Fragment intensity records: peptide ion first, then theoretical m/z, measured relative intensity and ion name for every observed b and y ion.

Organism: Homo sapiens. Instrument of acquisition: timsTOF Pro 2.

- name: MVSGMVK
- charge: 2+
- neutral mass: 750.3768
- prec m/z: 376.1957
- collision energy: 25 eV
M/Z	intensity	annotation
231.116	0.226	b2
246.181	0.400	y2
318.148	0.142	b3
375.170	0.458	b4
377.222	0.329	y3
434.243	0.387	y4
506.210	0.419	b5
521.275	1.000	y5
605.279	0.071	b6
620.344	0.800	y6
$$$$

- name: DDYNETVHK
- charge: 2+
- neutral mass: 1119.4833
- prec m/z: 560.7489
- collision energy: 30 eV
M/Z	intensity	annotation
231.061	1.000	b2
284.172	0.361	y2
484.288	0.836	y4
613.330	0.672	y5
727.373	0.787	y6
890.437	0.197	y7
$$$$

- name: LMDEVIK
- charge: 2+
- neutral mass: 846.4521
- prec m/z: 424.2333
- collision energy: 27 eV
M/Z	intensity	annotation
245.132	0.089	b2
260.197	0.261	y2
359.265	0.086	y3
360.159	0.080	b3
488.308	0.291	y4
489.201	0.113	b4
588.270	0.140	b5
603.335	1.000	y5
734.375	0.587	y6
$$$$

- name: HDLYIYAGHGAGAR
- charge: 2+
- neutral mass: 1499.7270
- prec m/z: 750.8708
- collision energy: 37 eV
M/Z	intensity	annotation
366.177	0.244	b3
529.241	0.585	b4
568.295	0.610	y6
625.316	1.000	y7
642.325	0.732	b5
696.354	0.537	y8
1135.564	0.732	y11
1248.648	0.244	y12
$$$$

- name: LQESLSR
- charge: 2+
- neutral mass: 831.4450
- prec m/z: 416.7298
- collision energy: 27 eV
M/Z	intensity	annotation
242.150	0.239	b2
262.151	0.149	y2
375.235	0.246	y3
462.267	0.272	y4
591.310	1.000	y5
719.368	0.938	y6
$$$$

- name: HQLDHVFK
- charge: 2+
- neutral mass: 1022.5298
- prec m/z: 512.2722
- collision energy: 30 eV
M/Z	intensity	annotation
266.125	1.000	b2
294.181	0.729	y2
379.209	0.500	b3
494.236	0.716	b4
631.295	0.392	b5
645.336	0.351	y5
730.363	0.365	b6
758.420	0.757	y6
877.432	0.378	b7
$$$$

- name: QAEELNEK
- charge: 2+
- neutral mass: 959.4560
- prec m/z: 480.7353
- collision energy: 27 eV
M/Z	intensity	annotation
276.155	0.410	y2
390.198	0.667	y3
503.282	1.000	y4
632.325	0.590	y5
685.315	0.654	b6
761.368	0.705	y6
814.358	0.269	b7
832.405	0.577	y7
$$$$

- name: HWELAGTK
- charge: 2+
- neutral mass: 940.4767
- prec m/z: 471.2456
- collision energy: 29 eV
M/Z	intensity	annotation
248.160	0.169	y2
305.182	0.208	y3
324.146	0.443	b2
376.219	0.137	y4
453.188	0.191	b3
489.303	0.323	y5
566.272	0.388	b4
618.346	1.000	y6
637.309	0.295	b5
694.331	0.055	b6
795.378	0.131	b7
804.425	0.361	y7
$$$$